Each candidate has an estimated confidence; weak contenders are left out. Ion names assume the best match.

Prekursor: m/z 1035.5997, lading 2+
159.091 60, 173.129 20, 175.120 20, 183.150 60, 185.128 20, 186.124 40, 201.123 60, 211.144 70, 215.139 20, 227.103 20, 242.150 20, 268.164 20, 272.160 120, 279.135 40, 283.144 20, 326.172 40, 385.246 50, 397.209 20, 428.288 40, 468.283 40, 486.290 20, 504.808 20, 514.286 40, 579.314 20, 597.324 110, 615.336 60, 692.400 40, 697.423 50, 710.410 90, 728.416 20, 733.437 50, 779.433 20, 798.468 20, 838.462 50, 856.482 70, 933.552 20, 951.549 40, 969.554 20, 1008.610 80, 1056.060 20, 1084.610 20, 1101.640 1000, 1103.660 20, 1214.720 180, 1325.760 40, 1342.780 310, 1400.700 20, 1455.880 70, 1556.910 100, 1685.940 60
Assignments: {"y1+": 175.120, "y7+": 733.437, "y9+": 933.552, "y11+": 1101.640, "y12+": 1214.720, "y13+": 1342.780, "y14+": 1455.880, "y15+": 1556.910, "y16+": 1685.940, "b2+": 201.123, "b3+": 272.160, "b4+": 385.246, "b5+": 514.286, "b6+": 615.336, "b7+": 728.416, "b8+": 856.482, "b9+": 969.554, "y11-NH3+": 1084.610, "y13-NH3+": 1325.760, "b6-H2O+": 597.324, "b7-H2O+": 710.410, "b8-H2O+": 838.462, "b9-H2O+": 951.549, "a2+": 173.129, "a5+": 486.290, "internal IP-CO": 183.150, "internal LA": 185.128, "internal IP": 211.144, "internal TI": 215.139, "internal IQ": 242.150}
Top hit: SLALETIQIPASLGLGFIAR
Reliability: 99%
Mods: none | Molecular formula: C95H160N24O27 | Precursor mass error: -1.8 ppm | Cleavages seen: 11 of 19 | Protein: Unconventional myosin-Va (Myo5a, Q99104) | Protein positions: 1833-1852 | Measured neutral mass: 2069.185 Da

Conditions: The sample comes from Mus musculus. Digestion enzyme: trypsin. The experiment used Q Exactive as its mass spectrometer.